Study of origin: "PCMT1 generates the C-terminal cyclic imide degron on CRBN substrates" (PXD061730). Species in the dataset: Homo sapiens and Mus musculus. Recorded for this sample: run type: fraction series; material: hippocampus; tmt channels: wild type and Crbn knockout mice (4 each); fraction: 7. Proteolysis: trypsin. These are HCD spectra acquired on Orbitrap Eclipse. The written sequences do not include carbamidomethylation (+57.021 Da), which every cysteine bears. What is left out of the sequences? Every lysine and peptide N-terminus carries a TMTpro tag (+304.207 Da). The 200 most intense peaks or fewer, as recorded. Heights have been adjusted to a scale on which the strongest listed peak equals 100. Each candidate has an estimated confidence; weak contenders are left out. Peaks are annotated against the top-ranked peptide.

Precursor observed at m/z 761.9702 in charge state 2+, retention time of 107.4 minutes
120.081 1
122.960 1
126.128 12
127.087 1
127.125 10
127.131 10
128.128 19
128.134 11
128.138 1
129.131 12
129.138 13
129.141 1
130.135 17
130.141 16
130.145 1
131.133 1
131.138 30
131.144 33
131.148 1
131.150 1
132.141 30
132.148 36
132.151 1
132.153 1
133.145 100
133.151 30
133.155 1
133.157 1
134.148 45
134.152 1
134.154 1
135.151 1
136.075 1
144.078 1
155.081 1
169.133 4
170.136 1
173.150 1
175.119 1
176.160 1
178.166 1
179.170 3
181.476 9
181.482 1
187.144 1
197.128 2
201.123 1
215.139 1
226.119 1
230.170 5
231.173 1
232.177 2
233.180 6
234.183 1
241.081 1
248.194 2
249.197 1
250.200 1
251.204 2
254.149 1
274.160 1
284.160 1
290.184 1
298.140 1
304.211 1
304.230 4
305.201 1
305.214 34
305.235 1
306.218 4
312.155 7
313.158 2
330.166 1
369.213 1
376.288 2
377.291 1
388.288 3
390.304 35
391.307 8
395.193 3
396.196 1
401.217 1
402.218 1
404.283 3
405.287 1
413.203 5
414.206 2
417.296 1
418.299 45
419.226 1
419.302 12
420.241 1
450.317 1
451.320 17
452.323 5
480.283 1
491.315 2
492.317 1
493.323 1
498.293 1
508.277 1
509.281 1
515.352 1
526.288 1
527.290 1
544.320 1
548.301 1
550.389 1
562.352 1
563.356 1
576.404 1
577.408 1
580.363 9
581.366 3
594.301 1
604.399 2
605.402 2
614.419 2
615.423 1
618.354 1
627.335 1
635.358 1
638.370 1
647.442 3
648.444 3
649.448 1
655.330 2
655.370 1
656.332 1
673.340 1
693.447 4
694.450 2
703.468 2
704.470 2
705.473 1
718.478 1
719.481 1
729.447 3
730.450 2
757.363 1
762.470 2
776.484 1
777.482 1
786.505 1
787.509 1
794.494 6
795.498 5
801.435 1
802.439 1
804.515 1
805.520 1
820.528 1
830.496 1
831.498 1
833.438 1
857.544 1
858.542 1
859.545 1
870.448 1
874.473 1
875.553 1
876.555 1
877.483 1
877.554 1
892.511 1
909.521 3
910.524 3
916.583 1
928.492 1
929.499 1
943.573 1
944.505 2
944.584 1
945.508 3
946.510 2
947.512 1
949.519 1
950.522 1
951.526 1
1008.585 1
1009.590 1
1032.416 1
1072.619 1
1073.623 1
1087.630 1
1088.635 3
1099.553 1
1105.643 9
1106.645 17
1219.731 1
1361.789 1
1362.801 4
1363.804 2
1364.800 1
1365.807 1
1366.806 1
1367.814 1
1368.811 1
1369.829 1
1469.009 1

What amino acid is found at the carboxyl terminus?
Lysine (K).

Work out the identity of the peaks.
133.145 -> reporter ion; 134.148 -> reporter ion; 418.299 -> b1; 132.148 -> reporter ion; 390.304 -> a1; 305.214 -> intact tag; 131.144 -> reporter ion; 131.138 -> reporter ion; 132.141 -> reporter ion; 133.151 -> reporter ion; 128.128 -> reporter ion; 451.320 -> y1; 130.135 -> reporter ion; 130.141 -> reporter ion; 129.138 -> reporter ion; 126.128 -> reporter ion; 419.302 -> b1 isotope; 129.131 -> reporter ion; 128.134 -> reporter ion; 127.125 -> reporter ion; 127.131 -> reporter ion; 1105.643 -> y7; 580.363 -> y2; 391.307 -> a1 isotope; 312.155 -> int PVD; 794.494 -> y4; 795.498 -> y4 isotope; 452.323 -> y1 isotope; 413.203 -> int PVDT; 306.218 -> intact tag isotope; 169.133 -> int PV-CO; 693.447 -> y3; 581.366 -> y2 isotope; 909.521 -> y5; 729.447 -> b4; 910.524 -> y5 isotope; 197.128 -> int PV; 655.330 -> int PVDTLE; 694.450 -> y3 isotope; 313.158 -> int PVD isotope; 414.206 -> int PVDT isotope; 730.450 -> b4 isotope; 614.419 -> b3; 526.288 -> int PVDTL; 562.352 -> y2-H2O; 615.423 -> b3 isotope; 1087.630 -> y7-H2O; 830.496 -> b5; 134.154 -> reporter ion; 831.498 -> b5 isotope; 1008.585 -> y6; 134.152 -> reporter ion; 1072.619 -> b7; 656.332 -> int PVDTLE isotope; 132.151 -> reporter ion; 515.352 -> b2; 129.141 -> reporter ion; 527.290 -> int PVDTL isotope; 330.166 -> int DTL; 133.155 -> reporter ion; 131.150 -> reporter ion; 563.356 -> y2-H2O isotope; 132.153 -> reporter ion; 133.157 -> reporter ion; 135.151 -> reporter ion; 131.148 -> reporter ion; 170.136 -> int PV-CO isotope; 215.139 -> int TL; 130.145 -> reporter ion; 776.484 -> y4-H2O; 187.144 -> int TL-CO; 544.320 -> y7-H2O(2+); 943.573 -> b6; 131.133 -> reporter ion; 128.138 -> reporter ion

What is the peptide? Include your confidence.
1. IPVDTLEK [99%]
Likely also present: VSLVTAPVK, charge 2, m/z 761.50; its peaks: 491.315 -> b2; 550.389 -> y2; 604.399 -> b3; 647.442 -> y3; 703.468 -> b4; 718.478 -> y4; 804.515 -> b5; 875.553 -> b6